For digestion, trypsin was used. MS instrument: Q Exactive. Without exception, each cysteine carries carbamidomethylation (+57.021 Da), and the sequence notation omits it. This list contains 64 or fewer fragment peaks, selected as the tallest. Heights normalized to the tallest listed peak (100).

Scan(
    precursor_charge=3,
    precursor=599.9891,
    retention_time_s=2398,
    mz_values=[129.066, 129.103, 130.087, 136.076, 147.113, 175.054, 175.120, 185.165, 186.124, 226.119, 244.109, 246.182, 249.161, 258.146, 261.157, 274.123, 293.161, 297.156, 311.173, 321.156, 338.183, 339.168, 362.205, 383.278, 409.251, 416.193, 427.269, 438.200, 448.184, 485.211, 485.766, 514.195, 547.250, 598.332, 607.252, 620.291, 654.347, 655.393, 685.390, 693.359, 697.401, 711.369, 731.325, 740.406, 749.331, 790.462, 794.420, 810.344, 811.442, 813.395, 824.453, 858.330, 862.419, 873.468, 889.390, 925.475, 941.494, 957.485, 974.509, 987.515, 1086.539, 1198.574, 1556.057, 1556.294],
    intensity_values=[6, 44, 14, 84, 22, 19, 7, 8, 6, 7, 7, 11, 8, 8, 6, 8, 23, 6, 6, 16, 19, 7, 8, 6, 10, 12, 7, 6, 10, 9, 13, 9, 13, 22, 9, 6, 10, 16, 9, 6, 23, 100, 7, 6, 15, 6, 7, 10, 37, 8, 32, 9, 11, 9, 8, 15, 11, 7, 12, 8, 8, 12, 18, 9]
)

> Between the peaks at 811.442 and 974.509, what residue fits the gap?
A difference of 163.067 is observed; it matches tyrosine (Y), residue mass 163.063.

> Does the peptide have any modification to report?
None to report.

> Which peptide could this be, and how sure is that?
AGGKIGNVNYLGSGTYVK
Estimated confidence: 99%

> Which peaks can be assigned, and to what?
* 147.113 = y1
* 246.182 = y2
* 654.347 = y6
* 711.369 = y7
* 824.453 = y8
* 987.515 = y9
* 129.066 = b2
* 427.269 = b5
* 598.332 = b7
* 697.401 = b8
* 811.442 = b9
* 974.509 = b10
* 129.103 = y1-H2O
* 130.087 = y1-NH3
* 693.359 = y7-H2O
* 297.156 = b4-NH3
* 794.420 = b9-NH3
* 957.485 = b10-NH3
* 186.124 = internal GK
* 258.146 = internal LGS
* 136.076 = imm Y

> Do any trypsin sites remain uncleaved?
1 in total, after K4.

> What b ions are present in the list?
b2, b5, b7, b8, b9 and b10.

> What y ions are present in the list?
y1, y2, y6, y7, y8 and y9.